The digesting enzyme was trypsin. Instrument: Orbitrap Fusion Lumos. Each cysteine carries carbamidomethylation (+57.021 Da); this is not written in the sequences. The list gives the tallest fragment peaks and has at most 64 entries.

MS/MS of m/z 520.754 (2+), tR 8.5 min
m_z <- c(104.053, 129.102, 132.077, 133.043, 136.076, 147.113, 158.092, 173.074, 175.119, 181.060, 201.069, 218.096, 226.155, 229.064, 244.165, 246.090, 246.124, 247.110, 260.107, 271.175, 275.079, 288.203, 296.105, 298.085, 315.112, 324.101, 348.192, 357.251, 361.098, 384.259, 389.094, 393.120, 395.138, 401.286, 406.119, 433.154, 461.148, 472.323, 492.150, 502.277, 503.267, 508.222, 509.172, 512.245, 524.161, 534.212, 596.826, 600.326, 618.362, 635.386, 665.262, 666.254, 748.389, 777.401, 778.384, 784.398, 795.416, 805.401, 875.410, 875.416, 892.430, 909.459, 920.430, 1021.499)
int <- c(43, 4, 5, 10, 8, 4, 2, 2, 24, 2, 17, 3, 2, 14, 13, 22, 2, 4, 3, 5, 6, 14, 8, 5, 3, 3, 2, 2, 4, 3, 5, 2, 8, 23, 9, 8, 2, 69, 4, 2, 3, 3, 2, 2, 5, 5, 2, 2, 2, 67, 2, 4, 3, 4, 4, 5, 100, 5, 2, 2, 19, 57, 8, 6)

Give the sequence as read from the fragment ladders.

The precursor appears at m/z 520.754 with charge 2+; its neutral mass is 1039.493 Da.

y ions in order from the C-terminus, measured from water plus a proton (19.018):
y1 175.119: +156.101 = R
y2 288.203: +113.084 = L/I
y3 401.286: +113.083 = L/I
y4 472.323: +71.037 = A
y5 635.386: +163.063 = Y
y6 795.416: +160.030 = C(+57.02)
y7 909.459: +114.043 = N
Delta mass, final y ion to intact peptide (MH+): 131.04 = M

b-ion ladder, read starting at the N-terminus, from a single proton (1.007):
b2 246.090: +245.083 = possibly M + N
b3 406.119: +160.029 = C(+57.02)

Calculated mass 1039.494 Da; matched peptide MNCYALIR. Telling L from I takes more than these masses.

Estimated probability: 99%
Peak annotations:
- Imm-M, 104.053
- Imm-C(cam), 133.043
- Imm-Y, 136.076
- y1-NH3, 158.092
- y1, 175.119
- a2, 218.096
- b2-NH3, 229.064
- b2, 246.090
- y2-NH3, 271.175
- int NC, 275.079
- y2, 288.203
- int CY-CO, 296.105
- int CY, 324.101
- int YAL, 348.192
- y3-NH3, 384.259
- b3-NH3, 389.094
- int CYA, 395.138
- y3, 401.286
- b3, 406.119
- y4, 472.323
- int CYAL, 508.222
- parent-NH3^2, 512.245
- y5-NH3, 618.362
- y5, 635.386
- y6-NH3, 778.384
- y6, 795.416
- y7-NH3, 892.430
- y7, 909.459